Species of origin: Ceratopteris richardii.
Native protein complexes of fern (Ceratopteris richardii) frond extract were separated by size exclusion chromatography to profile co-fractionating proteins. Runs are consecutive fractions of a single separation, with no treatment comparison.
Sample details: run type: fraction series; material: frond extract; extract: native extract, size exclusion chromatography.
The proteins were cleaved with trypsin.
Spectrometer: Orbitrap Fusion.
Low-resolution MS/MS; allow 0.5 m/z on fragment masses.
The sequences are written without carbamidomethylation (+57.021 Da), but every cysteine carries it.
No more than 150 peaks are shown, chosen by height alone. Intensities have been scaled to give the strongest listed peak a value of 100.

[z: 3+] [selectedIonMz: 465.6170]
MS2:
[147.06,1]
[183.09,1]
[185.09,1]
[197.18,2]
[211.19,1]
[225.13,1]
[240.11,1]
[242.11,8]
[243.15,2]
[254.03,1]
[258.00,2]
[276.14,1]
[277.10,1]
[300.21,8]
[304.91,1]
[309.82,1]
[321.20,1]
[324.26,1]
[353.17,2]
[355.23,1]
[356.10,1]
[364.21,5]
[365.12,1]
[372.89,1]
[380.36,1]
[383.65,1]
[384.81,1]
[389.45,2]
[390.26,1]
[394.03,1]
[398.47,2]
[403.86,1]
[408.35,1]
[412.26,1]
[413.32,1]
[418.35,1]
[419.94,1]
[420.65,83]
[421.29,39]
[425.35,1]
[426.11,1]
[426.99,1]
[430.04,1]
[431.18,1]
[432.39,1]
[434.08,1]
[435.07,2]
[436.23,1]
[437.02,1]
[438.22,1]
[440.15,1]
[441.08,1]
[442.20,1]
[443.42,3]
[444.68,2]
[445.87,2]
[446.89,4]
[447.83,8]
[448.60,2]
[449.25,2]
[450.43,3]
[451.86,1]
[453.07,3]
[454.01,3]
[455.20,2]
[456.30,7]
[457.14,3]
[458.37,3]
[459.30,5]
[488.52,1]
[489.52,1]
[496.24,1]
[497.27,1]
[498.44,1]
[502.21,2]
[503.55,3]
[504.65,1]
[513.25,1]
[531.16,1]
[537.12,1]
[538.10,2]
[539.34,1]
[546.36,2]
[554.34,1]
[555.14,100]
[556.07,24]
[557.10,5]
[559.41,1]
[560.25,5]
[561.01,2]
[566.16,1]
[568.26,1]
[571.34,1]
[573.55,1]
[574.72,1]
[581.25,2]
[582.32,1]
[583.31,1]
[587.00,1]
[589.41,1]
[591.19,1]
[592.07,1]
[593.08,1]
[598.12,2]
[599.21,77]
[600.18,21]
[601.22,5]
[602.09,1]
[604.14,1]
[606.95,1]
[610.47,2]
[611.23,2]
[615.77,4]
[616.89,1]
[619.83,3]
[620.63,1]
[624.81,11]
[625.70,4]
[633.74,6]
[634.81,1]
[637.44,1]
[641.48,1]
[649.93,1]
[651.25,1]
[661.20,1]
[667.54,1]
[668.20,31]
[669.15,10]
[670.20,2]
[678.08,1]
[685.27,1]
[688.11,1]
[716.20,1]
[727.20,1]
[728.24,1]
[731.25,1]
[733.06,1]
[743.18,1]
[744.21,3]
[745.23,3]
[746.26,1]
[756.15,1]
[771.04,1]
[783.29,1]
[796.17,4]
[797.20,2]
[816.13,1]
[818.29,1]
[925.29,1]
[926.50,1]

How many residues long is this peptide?
It contains 12 residues.

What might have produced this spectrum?
#1 RPVSDLKPLIEK | 0.99

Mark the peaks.
258.00 is y2-H2O; 300.21 is y5++; 364.21 is y6++; 420.65 is y7++; 555.14 is b5; 556.07 is b5 M+1; 560.25 is b10++; 581.25 is y5-H2O; 599.21 is y5; 600.18 is y5 M+1; 619.83 is y11++; 624.81 is b11++; 668.20 is b6; 669.15 is b6 M+1

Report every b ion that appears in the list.
b5, b6, b10 and b11.

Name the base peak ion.
That peak, m/z 555.14, is b5: the first 5 residues (RPVSD), charge 1+.

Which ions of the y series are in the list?
y5, y6, y7 and y11.

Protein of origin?
Transaldolase (KP509_30G056600, A0A8T2R3M2), residues 126 to 137.